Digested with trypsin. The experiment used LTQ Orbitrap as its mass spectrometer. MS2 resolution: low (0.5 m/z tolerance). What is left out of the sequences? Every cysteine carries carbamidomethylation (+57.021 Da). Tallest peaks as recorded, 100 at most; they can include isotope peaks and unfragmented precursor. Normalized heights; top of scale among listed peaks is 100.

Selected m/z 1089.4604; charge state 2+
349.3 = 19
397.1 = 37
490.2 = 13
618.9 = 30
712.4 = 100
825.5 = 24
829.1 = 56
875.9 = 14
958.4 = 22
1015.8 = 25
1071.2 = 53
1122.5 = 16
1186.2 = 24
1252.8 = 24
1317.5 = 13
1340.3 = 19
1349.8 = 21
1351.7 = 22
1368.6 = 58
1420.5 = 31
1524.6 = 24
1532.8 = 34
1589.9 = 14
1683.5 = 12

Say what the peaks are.
y3 +SYK = 397.1, y6 +GEE = 712.4, y7 +L = 825.5, y12 = 1420.5, b8 = 829.1, b9 +E = 958.4, b10 +L = 1071.2, y10-H3PO4 = 1122.5, y16-H3PO4(2+) = 875.9, b13-H3PO4 = 1368.6, b16-H3PO4 = 1683.5

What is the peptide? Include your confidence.
[-17.0265]-QAFDEAIAELDS[+79.9663]LGEESYK [good, 90%]; else [-17.0265]-QAFDEAIAELDSLGEES[+79.9663]YK [speculative, 5%]

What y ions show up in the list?
y3, y6, y7 and y12.

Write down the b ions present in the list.
b8, b9 and b10.

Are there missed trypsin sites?
No missed cleavages.

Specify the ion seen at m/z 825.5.
It is y7 at m/z 825.5: the last 7 residues (LGEESYK), charge 1+.